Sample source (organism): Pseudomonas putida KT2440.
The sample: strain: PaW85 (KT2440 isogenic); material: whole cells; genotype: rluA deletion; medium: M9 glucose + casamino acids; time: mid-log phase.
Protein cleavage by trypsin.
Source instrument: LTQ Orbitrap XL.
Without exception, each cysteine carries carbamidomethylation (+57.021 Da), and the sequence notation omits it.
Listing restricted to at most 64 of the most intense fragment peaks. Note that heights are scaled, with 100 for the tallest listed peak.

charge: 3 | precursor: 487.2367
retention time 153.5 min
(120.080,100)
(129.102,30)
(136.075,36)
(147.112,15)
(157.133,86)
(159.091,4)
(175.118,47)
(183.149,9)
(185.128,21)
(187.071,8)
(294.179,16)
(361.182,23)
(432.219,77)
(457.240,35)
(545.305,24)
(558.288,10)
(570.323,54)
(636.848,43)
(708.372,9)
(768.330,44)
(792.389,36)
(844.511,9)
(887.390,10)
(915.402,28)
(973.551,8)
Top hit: ERDFYGFLAADR (good, 90%)
Modifications: none | Calculated monoisotopic mass: 1458.6892 Da | Error: -0.6 ppm | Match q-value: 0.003 | Taxon: Pseudomonas putida | Measured neutral mass: 1458.688 Da
What each peak is:
(120.080,100) immonium F
(129.102,30) ?
(136.075,36) immonium Y
(147.112,15) ?
(157.133,86) internal-LA-CO
(159.091,4) ?
(175.118,47) y1
(183.149,9) ?
(185.128,21) internal-LA
(187.071,8) internal-AD
(294.179,16) ?
(361.182,23) y3
(432.219,77) y4
(457.240,35) ?
(545.305,24) y5
(558.288,10) ?
(570.323,54) ?
(636.848,43) ?
(708.372,9) ?
(768.330,44) b6
(792.389,36) ?
(844.511,9) ?
(887.390,10) ?
(915.402,28) b7
(973.551,8) ?
Another precursor seems to contribute: KAGAEIVSFTYFK, 3+, precursor 487.60. Ions: y1 (147.112) | y2 (294.179) | b5 (457.240) | y4 (558.288) | b6 (570.323) | y6 (792.389)